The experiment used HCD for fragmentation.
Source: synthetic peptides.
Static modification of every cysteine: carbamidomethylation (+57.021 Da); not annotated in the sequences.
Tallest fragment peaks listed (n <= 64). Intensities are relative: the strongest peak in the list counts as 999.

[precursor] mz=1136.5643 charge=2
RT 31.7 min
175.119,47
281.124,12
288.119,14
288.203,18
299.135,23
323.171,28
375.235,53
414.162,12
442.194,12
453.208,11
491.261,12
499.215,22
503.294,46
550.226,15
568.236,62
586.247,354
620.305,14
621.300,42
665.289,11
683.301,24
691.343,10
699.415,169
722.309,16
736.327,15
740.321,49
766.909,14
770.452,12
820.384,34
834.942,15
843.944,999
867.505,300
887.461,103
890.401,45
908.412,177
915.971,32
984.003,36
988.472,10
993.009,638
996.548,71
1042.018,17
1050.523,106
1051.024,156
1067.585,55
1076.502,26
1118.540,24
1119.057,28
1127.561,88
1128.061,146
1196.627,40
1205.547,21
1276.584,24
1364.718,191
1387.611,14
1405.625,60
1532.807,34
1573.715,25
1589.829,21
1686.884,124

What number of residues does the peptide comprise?
24 residues.

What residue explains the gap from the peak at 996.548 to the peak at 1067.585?
A difference of 71.037 is observed; it matches alanine (A), residue mass 71.037.

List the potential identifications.
1. TADPGGSPGPAPAEAEPAPVQSLR (almost certain, 99%)

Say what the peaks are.
y17(2+) 843.944
y21(2+) 993.009
b7 586.247
y8 867.505
y13 1364.718
b11 908.412
y6 699.415
y22(2+) 13C 1051.024
prec-NH3(2+) 1128.061
y17 1686.884
y22(2+) 1050.523
y18(2+) 887.461
prec-H2O(2+) 1127.561
y9 996.548
b7-H2O 568.236
b16 1405.625
y10 1067.585
y3 375.235
b9 740.321
y1 175.119
y4 503.294
b11-H2O 890.401
y11 1196.627
y21-H2O(2+) 984.003
y15 1532.807
y19(2+) 915.971
int PGPA 323.171
b13 1076.502
b18 1573.715
b8 683.301
b15 1276.584
int PGGS 299.135
b6 499.215
b14 1205.547
y16 1589.829
y2 288.203
y22-NH3(2+) 1042.018
b9-H2O 722.309
y17-H2O(2+) 834.942
b16-H2O 1387.611
y15(2+) 766.909
b3 288.119
y7 770.452
b5 442.194
int PGPAPA 491.261
b8-H2O 665.289
int PGGSPG 453.208

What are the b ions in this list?
b3, b5, b6, b7, b8, b9, b11, b13, b14, b15, b16 and b18.

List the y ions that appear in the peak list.
y1, y2, y3, y4, y6, y7, y8, y9, y10, y11, y13, y15, y16, y17, y18, y19, y21 and y22.